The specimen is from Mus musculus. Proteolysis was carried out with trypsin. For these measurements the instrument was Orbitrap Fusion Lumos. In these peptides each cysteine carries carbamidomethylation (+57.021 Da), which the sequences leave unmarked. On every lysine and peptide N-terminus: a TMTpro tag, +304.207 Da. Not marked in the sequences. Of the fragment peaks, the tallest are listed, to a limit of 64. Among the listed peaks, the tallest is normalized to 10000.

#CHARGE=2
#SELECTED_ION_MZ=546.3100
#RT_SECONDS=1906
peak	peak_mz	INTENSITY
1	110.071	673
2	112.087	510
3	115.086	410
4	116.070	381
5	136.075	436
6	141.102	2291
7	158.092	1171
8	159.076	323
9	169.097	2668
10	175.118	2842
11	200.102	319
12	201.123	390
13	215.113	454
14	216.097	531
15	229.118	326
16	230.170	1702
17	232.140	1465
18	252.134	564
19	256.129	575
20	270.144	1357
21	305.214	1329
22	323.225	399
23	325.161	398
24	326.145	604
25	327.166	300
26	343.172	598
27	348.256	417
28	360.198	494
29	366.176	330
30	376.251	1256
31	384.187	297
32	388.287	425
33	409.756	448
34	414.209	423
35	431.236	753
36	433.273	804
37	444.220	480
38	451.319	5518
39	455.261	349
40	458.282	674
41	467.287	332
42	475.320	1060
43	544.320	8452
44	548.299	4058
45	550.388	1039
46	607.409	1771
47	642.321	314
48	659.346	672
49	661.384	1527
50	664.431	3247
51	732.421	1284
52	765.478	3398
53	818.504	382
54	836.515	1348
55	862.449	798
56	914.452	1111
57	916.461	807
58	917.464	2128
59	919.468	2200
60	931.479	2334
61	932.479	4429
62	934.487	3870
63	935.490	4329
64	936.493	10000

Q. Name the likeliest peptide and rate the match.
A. QDLAQGR
Chance of being right: 99%
Not ruled out: none

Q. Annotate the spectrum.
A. R-17 immonium = 112.087; y1-17 = 158.092; y1 = 175.118; y2-17 = 215.113; y2 = 232.140; whole tag = 305.214; y3-17 = 343.172; y3 = 360.198; y4-17 = 414.209; y4 = 431.236; b1 = 433.273; y5 = 544.320; b2 = 548.299; y6-17 = 642.321; y6 = 659.346; b3 = 661.384; b4 = 732.421

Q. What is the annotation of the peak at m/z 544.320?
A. Peak m/z 544.320 -> y5: the last 5 residues (LAQGR), charge 1+.

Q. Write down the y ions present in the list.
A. y1, y2, y3, y4, y5 and y6.

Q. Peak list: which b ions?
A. b1, b2, b3 and b4.